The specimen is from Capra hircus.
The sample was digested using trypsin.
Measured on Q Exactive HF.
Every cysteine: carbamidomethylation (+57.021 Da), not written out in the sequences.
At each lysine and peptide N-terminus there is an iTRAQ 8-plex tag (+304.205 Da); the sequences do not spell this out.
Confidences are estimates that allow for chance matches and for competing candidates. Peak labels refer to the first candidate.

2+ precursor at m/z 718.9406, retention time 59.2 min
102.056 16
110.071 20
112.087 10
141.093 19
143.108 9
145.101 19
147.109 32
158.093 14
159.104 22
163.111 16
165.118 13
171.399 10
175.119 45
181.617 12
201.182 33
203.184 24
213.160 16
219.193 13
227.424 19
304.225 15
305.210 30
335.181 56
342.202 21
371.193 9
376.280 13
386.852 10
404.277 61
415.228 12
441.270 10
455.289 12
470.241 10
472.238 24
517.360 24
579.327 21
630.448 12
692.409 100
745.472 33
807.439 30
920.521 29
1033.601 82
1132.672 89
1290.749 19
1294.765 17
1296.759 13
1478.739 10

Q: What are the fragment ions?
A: y1 +R 175.119, y5 579.327, y6 +I 692.409, y7 +D 807.439, y8 +L 920.521, y9 +L 1033.601, b1 +V 404.277, b2 +L 517.360, b3 +L 630.448, b4 +D 745.472, y1-NH3 158.093, y4-NH3 415.228, a1 376.280, internal LLD 342.202, internal LLDI 455.289, imm R-NH3 112.087, cleaved tag 305.210

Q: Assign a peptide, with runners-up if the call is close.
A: VLLDIFTGVR (confidence 99%)

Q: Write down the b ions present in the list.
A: b1, b2, b3 and b4.

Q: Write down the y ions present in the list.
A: y1, y5, y6, y7, y8 and y9.